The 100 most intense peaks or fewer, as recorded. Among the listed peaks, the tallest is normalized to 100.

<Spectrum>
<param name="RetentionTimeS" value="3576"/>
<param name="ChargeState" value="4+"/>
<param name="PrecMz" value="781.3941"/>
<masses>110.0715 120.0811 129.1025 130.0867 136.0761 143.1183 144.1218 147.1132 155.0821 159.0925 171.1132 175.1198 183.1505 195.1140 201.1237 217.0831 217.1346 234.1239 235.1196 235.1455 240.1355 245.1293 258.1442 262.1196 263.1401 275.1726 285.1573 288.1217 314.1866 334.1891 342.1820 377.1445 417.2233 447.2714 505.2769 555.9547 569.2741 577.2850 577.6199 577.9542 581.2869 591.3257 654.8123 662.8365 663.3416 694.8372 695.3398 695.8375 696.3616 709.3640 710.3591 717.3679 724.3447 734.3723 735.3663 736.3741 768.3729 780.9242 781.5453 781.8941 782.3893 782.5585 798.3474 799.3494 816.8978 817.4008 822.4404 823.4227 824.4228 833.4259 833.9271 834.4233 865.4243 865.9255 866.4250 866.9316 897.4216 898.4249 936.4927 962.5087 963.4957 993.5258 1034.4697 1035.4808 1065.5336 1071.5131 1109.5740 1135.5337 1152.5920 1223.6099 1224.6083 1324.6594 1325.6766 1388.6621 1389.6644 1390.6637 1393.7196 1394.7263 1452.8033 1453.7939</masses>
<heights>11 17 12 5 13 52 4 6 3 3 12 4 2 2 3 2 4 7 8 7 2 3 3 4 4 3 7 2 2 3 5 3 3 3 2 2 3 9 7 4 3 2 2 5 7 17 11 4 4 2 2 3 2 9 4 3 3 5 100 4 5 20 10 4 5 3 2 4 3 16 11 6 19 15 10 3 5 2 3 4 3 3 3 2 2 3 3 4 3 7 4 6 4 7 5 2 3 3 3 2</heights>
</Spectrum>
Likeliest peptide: GINFDLPHVISEAPPFPGVTHVGGDM[Oxidation]FQK, confident
Theoretical neutral mass: 3121.5331 Da; Mass error: +4.5 ppm; Explained intensity: 62%; Measured neutral mass: 3121.547 Da; Residues the ladder does not order: G1-I2, F4-V9, I10-A13, P17-V19, G23-D25, M26-F27
Peaks accounted for: a2 at 143.12, y16²⁺ at 865.42, imm F at 120.08, y13²⁺ at 694.84, y16-CH4SO²⁺ at 833.43, y16²⁺ M+1 at 865.93, b2 at 171.11, y1-H2O at 129.10, y16-CH4SO²⁺ M+1 at 833.93, y13²⁺ M+1 at 695.34, imm H at 110.07, y7 at 798.35, y16²⁺ M+2 at 866.43, y16³⁺ at 577.29, PH internal at 235.12, y16³⁺ M+1 at 577.62, b3 at 285.16, y13-CH4SO²⁺ M+1 at 663.34, y13 at 1388.66, y23-NH3²⁺ at 1223.61, NF-CO internal at 234.12, y16-CH4SO²⁺ M+2 at 834.42, y1 at 147.11, PPF internal at 342.18, y13 M+1 at 1389.66, y8 at 897.42, y1-NH3 at 130.09, y13-CH4SO²⁺ at 662.84, y15²⁺ at 816.90, NF internal at 262.12, y13²⁺ M+2 at 695.84, PF-CO internal at 217.13, y7 M+1 at 799.35, y10 at 1135.53, a2 M+1 at 144.12, y16³⁺ M+2 at 577.95, PHV internal at 334.19, y15²⁺ M+1 at 817.40, NFD internal at 377.14, b13 at 1393.72, y14²⁺ at 768.37, y2-NH3 at 258.14, y9 at 1034.47, LPHV internal at 447.27, y4 at 569.27, IS internal at 201.12, b9 at 993.53, PG internal at 155.08, y2 at 275.17, b13 M+1 at 1394.73, y16²⁺ M+3 at 866.93, PF internal at 245.13, y14-CH4SO²⁺ at 736.37, y8 M+1 at 898.42, PGVTHV internal at 591.33, SEA internal at 288.12, y9 M+1 at 1035.48, SE internal at 217.08, y26⁴⁺ at 710.36, y4-CH4SO at 505.28, y20²⁺ at 1065.53, y13 M+2 at 1390.66, PP internal at 195.11

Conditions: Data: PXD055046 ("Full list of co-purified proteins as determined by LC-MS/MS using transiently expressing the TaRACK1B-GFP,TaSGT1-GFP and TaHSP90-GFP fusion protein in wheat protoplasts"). The biological source of the sample is Triticum aestivum. Recorded for this sample: material: protoplasts; genotype: transient expression of TaSGT1-GFP; treatment: bait TaSGT1-GFP; time: 16 h after transfection; extract: immunoprecipitation eluate. Digestion of the proteins employed trypsin. The data were collected using HCD fragmentation.